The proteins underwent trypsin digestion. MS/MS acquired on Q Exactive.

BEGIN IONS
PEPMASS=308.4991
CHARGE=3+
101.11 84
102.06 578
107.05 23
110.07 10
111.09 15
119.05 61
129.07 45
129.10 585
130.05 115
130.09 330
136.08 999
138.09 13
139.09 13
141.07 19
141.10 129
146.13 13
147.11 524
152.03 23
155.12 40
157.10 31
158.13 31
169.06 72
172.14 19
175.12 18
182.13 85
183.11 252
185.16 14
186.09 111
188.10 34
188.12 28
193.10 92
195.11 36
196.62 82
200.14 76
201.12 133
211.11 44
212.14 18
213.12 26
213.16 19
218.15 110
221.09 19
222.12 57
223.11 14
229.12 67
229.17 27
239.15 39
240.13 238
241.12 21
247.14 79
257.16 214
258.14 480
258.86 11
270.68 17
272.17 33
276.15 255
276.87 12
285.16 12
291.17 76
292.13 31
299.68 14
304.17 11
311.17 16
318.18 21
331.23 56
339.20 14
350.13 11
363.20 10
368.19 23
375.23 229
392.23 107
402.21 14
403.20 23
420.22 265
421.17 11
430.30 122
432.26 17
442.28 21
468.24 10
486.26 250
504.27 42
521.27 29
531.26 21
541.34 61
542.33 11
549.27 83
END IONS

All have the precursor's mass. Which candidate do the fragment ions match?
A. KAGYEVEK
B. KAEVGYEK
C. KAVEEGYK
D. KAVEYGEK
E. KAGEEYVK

Option A, KAGYEVEK. Matched fragment ions of the b and y series: 9 for A, 3 for B, 2 for C, 3 for D and 3 for E.

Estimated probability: 0.99
Marked peaks: 136.08 imm. Y, 129.10 y1-H2O, 102.06 imm. E, 147.11 y1, 258.14 y2-H2O, 130.09 y1-NH3, 420.22 b4, 276.15 y2, 183.11 b2-NH3, 486.26 y4-H2O, 240.13 b3-NH3, 375.23 y3, 257.16 b3, 201.12 internal EV-CO, 392.23 a4, 193.10 internal GY-CO, 182.13 b2-H2O, 101.11 a1, 549.27 b5, 200.14 b2, 229.12 internal EV, 129.07 internal AG, 211.11 internal EV-H2O, 504.27 y4, 239.15 b3-H2O, 292.13 internal AGY, 521.27 a5, 188.12 y3^2, 229.17 a3, 403.20 b4-NH3, 531.26 b5-H2O, 172.14 a2, 221.09 internal GY, 402.21 b4-H2O, 421.17 internal AGYE, 350.13 internal GYE